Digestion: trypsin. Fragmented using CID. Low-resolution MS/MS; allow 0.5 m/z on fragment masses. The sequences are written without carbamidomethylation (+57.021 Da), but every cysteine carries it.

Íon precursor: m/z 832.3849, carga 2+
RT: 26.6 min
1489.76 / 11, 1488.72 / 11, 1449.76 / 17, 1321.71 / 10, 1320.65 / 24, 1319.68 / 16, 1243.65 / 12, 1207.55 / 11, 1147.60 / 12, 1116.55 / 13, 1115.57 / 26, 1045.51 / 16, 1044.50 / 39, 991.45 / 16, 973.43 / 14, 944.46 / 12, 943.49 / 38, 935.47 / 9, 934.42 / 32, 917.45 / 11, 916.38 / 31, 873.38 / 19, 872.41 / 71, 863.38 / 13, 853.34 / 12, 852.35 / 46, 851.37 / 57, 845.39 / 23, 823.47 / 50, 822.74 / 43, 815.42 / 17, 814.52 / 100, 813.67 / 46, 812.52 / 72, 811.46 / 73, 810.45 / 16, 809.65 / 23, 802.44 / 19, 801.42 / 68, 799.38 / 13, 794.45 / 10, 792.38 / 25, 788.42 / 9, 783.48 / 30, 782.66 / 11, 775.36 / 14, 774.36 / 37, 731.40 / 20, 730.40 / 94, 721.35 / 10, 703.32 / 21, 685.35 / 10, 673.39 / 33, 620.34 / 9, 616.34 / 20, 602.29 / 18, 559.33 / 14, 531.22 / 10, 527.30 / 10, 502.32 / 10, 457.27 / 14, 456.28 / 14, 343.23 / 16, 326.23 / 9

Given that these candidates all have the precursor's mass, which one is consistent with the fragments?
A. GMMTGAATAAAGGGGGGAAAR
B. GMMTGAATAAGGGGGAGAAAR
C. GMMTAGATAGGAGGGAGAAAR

A, sequence GMMTGAATAAAGGGGGGAAAR. b and y ions matched in the spectrum: 18 for A, 11 for B and 10 for C.

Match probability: 99%
Annotated peaks: 730.40: y10, 872.41: y12, 801.42: y11, 823.47: prec-H2O++, 1044.50: y14, 943.49: y13, 774.36: b9-H2O, 673.39: y9, 934.42: b11, 916.38: b11-H2O, 1115.57: y15, 792.38: b9, 845.39: b10-H2O, 703.32: b8-H2O, 731.40: y10 isotope, 616.34: y8, 802.44: y11 isotope, 873.38: y12 isotope, 602.29: b7-H2O, 1045.51: y14 isotope, 991.45: b12, 559.33: y7, 973.43: b12-H2O, 775.36: b9-H2O isotope, 1116.55: y15 isotope, 863.38: b10, 944.46: y13 isotope, 1243.65: y17, 1489.76: b20, 917.45: b11-H2O isotope, 502.32: y6, 721.35: b8, 531.22: b6-H2O, 935.47: b11 isotope, 620.34: b7